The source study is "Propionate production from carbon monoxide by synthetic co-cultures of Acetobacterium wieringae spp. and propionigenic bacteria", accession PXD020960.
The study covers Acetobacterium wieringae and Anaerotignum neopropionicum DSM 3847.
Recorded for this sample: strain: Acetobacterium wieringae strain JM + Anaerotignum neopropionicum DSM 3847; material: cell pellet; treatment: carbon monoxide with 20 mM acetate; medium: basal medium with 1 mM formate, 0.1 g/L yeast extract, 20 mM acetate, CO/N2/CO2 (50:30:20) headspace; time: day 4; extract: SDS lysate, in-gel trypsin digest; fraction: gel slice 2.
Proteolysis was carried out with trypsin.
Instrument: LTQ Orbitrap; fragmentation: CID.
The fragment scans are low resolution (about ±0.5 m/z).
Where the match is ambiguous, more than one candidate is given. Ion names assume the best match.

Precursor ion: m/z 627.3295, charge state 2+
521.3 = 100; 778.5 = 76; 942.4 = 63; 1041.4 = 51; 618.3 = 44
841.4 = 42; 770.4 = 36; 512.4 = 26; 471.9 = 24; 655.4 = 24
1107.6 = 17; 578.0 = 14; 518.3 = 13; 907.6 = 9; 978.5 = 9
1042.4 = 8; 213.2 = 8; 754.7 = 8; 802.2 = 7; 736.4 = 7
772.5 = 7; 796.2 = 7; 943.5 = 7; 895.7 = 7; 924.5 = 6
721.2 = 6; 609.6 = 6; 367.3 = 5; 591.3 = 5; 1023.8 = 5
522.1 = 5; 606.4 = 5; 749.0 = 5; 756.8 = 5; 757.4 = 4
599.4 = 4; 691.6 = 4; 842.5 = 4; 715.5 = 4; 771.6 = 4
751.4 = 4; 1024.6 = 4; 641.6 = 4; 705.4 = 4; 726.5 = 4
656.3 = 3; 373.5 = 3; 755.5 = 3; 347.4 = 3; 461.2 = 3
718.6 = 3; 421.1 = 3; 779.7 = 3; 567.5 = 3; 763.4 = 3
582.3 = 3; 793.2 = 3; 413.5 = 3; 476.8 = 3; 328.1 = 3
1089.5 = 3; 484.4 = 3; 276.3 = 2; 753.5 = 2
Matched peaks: 276.3 is y2 +EK, 461.2 is y4 +NA, 518.3 is y5 +G, 655.4 is y6 +H, 328.1 is y6++, 770.4 is y7 +D, 841.4 is y8 +A, 942.4 is y9 +T, 471.9 is y9++, 1041.4 is y10 +V, 521.3 is y10++, 578.0 is y11++ +I, 213.2 is b2 +VI, 484.4 is b5 +VTA, 599.4 is b6 +D, 736.4 is b7 +H, 907.6 is b9 +GN, 978.5 is b10 +A, 1107.6 is b11 +E, 924.5 is y9-H2O, 512.4 is y10-H2O++, 1089.5 is b11-H2O, 618.3 is prec-H2O++, 656.3 is y6 M+1, 771.6 is y7 M+1, 842.5 is y8 M+1, 943.5 is y9 M+1, 1042.4 is y10 M+1
Proposed sequence: VIVTADHGNAEK, confident
Molecular formula: C53H88N16O19
Calculated mass: 1252.6412 Da
Precursor mass error: +2.6 ppm
Explained intensity: 70%
Cleavages seen: 11 of 11
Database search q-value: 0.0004
Order not fixed by the main ion series: none